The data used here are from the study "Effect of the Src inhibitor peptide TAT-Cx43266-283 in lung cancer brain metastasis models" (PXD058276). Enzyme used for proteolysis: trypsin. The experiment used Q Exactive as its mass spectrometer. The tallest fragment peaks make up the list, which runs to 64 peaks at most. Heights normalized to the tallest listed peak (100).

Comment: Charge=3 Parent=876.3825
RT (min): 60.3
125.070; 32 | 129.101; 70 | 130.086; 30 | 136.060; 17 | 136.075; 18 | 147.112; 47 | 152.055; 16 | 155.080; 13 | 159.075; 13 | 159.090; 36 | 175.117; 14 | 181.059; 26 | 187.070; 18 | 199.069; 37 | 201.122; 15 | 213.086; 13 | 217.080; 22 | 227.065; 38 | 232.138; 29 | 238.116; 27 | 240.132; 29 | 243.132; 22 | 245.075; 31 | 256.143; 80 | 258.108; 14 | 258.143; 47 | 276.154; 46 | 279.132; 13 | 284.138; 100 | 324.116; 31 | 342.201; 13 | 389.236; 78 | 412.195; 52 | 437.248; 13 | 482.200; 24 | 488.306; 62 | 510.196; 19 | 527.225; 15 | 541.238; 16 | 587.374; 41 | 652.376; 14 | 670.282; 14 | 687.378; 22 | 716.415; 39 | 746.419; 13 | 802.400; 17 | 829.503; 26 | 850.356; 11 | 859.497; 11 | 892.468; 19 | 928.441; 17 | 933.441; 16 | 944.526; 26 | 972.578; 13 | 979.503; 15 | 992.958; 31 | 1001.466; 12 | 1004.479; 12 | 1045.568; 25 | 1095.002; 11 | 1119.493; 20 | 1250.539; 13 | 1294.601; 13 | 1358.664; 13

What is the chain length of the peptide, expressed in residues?
21 residues in total.

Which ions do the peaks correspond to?
389.236 (y3), 129.101 (y1-H2O), 488.306 (y4), 412.195 (int. PWQ), 258.143 (y2-H2O), 147.112 (y1), 276.154 (y2), 587.374 (y5), 716.415 (y6), 227.065 (b2-H2O), 159.090 (imm. W), 324.116 (b3-H2O), 245.075 (b2), 130.086 (y1-NH3), 944.526 (y8), 829.503 (y7), 1045.568 (y9), 217.080 (a2), 510.196 (b4-H2O), 541.238 (int. PWQE), 527.225 (int. DPWQ), 670.282 (int. PWQEE), 342.201 (int. LEV), 1358.664 (y12-H3PO4), 1001.466 (y17-H3PO4^2)

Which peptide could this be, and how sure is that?
EDPWQEEKEES(+79.97)DTDLEVVLEK (confidence 98%)

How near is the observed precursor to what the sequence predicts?
The expected m/z is 876.3810, making the error +1.7 ppm.

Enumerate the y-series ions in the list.
y1, y2, y3, y4, y5, y6, y7, y8 and y9.